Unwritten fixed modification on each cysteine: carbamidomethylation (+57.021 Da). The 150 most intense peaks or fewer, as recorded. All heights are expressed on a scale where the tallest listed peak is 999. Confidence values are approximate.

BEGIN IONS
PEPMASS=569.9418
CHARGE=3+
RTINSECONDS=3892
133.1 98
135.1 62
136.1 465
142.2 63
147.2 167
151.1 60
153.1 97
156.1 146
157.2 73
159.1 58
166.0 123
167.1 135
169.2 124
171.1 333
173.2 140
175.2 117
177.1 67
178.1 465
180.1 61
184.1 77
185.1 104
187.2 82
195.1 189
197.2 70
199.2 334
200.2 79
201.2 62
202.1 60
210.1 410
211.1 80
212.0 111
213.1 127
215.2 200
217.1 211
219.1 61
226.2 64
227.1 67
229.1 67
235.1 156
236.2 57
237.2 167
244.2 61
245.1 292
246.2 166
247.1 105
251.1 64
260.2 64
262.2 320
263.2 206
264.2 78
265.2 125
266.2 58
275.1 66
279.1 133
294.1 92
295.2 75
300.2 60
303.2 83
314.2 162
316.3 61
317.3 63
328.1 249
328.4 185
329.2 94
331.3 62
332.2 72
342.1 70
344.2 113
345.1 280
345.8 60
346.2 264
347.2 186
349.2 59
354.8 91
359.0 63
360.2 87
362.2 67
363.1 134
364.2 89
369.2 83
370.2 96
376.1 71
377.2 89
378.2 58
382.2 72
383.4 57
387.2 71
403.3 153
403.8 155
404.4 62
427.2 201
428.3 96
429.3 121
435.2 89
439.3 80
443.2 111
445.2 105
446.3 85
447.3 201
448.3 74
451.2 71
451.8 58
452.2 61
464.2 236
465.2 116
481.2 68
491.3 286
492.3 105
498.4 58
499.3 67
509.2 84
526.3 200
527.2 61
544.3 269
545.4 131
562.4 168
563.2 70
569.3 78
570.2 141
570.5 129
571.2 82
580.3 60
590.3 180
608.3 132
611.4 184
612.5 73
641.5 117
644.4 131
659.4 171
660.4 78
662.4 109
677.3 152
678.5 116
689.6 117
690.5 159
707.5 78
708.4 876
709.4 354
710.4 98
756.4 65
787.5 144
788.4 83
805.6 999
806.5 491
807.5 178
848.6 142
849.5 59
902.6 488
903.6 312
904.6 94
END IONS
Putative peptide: VVDETYVPPPFSDDK (prob. 0.99)
PTMs: none
Precursor mass error: -0.2 ppm
Measured neutral mass: 1706.804 Da
Peptide ends: one end was not made by the enzyme
Residues the ladder does not order: E4-T5, S12-D13
Labelled peaks: 136.1: immonium Y; 147.2: y1; 171.1: a2; 199.2: b2; 244.2: y2-H2O; 262.2: y2; 314.2: b3; 403.3: y7++; 447.3: y4-NH3; 448.3: y4-NH3 isotope; 451.8: y8++; 464.2: y4; 526.3: b5-H2O; 527.2: b5-H2O isotope; 544.3: b5; 545.4: b5 isotope; 611.4: y5; 612.5: y5 isotope; 707.5: b6; 708.4: y6; 709.4: y6 isotope; 902.6: y8

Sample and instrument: Protease: trypsin. Ion dissociation was performed by HCD. Fragments were measured at unit resolution, so match them within 0.5 m/z.